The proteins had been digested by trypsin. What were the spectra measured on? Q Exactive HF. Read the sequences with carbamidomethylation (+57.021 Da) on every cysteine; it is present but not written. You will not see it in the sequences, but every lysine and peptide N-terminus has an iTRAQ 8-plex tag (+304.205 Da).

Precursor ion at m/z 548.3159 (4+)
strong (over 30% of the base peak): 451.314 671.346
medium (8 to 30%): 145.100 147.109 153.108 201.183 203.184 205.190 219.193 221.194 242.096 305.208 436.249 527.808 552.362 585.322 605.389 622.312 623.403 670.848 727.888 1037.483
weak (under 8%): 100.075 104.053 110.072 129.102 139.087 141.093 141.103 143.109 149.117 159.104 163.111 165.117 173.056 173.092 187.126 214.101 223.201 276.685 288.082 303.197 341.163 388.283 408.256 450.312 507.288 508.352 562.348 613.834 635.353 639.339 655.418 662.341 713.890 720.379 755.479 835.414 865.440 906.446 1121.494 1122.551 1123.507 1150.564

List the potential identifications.
MADKDGDLIATK, 0.99

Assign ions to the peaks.
| m/z | ion |
|---|---|
| 451.314 | y1 |
| 552.362 | y2 |
| 276.685 | y2^2 |
| 623.403 | y3 |
| 436.249 | b1 |
| 507.288 | b2 |
| 622.312 | b3 |
| 527.808 | b4^2 |
| 585.322 | b5^2 |
| 613.834 | b6^2 |
| 671.346 | b7^2 |
| 727.888 | b8^2 |
| 605.389 | y3-H2O |
| 303.197 | y3-H2O^2 |
| 662.341 | b7-H2O^2 |
| 408.256 | a1 |
| 173.056 | DG internal |
| 173.092 | AT internal |
| 288.082 | DGD internal |
| 720.379 | DKDG internal |
| 104.053 | immonium M |
| 305.208 | tag ion |